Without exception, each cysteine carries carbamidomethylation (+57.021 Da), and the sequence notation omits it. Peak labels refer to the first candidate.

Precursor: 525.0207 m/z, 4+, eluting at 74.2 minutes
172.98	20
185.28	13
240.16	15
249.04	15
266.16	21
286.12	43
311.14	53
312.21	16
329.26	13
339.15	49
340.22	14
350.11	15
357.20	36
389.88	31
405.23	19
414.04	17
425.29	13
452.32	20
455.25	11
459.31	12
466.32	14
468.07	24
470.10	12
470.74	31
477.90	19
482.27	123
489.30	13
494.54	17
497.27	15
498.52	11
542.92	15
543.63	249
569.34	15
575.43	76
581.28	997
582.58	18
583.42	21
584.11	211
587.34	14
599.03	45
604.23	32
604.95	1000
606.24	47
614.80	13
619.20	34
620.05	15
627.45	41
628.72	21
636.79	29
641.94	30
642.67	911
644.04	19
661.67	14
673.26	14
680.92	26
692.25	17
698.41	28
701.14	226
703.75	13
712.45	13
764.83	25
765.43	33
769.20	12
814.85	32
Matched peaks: 604.95: y16+++, 581.28: y15+++, 642.67: y17+++, 543.63: y14+++, 701.14: y12++, 584.11: y10++, 339.15: b4-H2O+, 286.12: b3+, 357.20: b4+, 698.41: y6+, 764.83: y13++, 583.42: y5+, 172.98: b2+
Peptide call: GDLAIVKFSPNEQN[Deamidated]KHIGE, possible / GDLAIVKFSPN[Deamidated]EQNKHIGE, unlikely
Same sequence; the site is what is uncertain.

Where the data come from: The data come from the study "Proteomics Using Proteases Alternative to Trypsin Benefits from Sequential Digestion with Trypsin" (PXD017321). The sample was prepared from Schizosaccharomyces pombe OY26. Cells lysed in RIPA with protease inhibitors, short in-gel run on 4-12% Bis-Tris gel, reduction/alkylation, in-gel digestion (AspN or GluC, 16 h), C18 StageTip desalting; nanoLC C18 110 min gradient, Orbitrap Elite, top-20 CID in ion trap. Conditions of this sample: strain: oy26; material: whole cell lysate; extract: in-gel digest with GluC. The digestion used Glu-C. Spectra were acquired by CID fragmentation; the instrument was LTQ Orbitrap Elite. The fragment scans are low resolution (about ±0.5 m/z).